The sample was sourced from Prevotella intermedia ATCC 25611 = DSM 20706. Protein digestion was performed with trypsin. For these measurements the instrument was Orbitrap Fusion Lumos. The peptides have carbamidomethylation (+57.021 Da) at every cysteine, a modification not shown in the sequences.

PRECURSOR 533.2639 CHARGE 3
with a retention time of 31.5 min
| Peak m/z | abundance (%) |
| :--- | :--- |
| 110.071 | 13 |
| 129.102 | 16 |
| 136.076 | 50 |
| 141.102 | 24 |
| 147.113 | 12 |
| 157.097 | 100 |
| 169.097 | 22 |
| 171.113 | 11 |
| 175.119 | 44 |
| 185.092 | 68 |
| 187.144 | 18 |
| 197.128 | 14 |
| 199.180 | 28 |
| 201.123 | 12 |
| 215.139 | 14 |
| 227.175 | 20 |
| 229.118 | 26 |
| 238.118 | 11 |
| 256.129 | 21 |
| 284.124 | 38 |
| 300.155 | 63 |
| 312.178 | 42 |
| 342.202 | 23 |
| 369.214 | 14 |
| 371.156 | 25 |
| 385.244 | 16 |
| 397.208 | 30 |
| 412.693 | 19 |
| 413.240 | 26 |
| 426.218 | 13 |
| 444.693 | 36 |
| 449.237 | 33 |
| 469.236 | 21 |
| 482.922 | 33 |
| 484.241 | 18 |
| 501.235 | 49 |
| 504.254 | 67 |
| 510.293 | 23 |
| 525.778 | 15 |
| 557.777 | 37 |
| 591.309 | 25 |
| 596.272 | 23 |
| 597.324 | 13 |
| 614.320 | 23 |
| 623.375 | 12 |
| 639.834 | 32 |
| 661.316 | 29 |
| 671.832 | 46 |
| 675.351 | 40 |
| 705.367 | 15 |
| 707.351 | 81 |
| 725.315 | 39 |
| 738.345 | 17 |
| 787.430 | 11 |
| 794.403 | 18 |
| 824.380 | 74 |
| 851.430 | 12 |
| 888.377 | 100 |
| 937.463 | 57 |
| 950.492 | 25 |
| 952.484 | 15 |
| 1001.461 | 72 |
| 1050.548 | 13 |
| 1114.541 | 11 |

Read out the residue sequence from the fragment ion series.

Precursor neutral mass is 1596.770 Da (m/z 533.2639, charge state 3+).

y-ion series, C-terminus onward, starting at 19.018 (water plus a proton):
y1 175.119: +156.101 = R
y2 312.178: +137.059 = H
y3 449.237: +137.059 = H
y4 596.272: +147.035 = M(+15.99)
y5 725.315: +129.043 = E
y6 888.377: +163.062 = Y
y7 1001.461: +113.084 = L/I
y8 1114.541: +113.080 = L/I
Intact peptide (MH+) less the final y ion: 483.24 = a gap (residues unknown)

Here is the b series, read from the N-terminus and starting from a proton (1.007):
b2 185.092: +184.085 = a gap that fits P + S (order open)
b3 256.129: +71.037 = A
b4 371.156: +115.027 = D
b5 484.241: +113.085 = L/I
b6 597.324: +113.083 = L/I

Combined: <184.085>ADLLLYEM[Oxidation]HHR. These steps give only the mass of each gap. Mass does not tell L from I, so L stands for either.

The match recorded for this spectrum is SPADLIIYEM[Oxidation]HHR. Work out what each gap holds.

184.085 = SP (calculated 184.085)
Calculated mass 1596.772 Da; observed 1596.770 Da.

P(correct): 99%
Peak assignments: 175.12: y1, 312.18: y2, 449.24: y3, 596.27: y4, 725.32: y5, 888.38: y6, 444.69: y6++, 1001.46: y7, 501.24: y7++, 1114.54: y8, 557.78: y8++, 614.32: y9++, 671.83: y10++, 707.35: y11++, 504.25: y12+++, 185.09: b2, 256.13: b3, 371.16: b4, 484.24: b5, 597.32: b6, 661.32: y5-CH4SO, 824.38: y6-CH4SO, 412.69: y6-CH4SO++, 937.46: y7-CH4SO, 469.24: y7-CH4SO++, 1050.55: y8-CH4SO, 525.78: y8-CH4SO++, 639.83: y10-CH4SO++, 675.35: y11-CH4SO++, 238.12: b3-H2O, 157.10: a2, 141.10: internal PA-CO, 169.10: internal PA, 199.18: internal LI-CO, 201.12: internal DL-CO, 227.18: internal LI, 229.12: internal DL, 284.12: internal PAD, 300.16: internal ADL, 342.20: internal DLI, 397.21: internal PADL, 413.24: internal ADLI, 510.29: internal PADLI, 623.38: internal PADLII, 110.07: imm H, 136.08: imm Y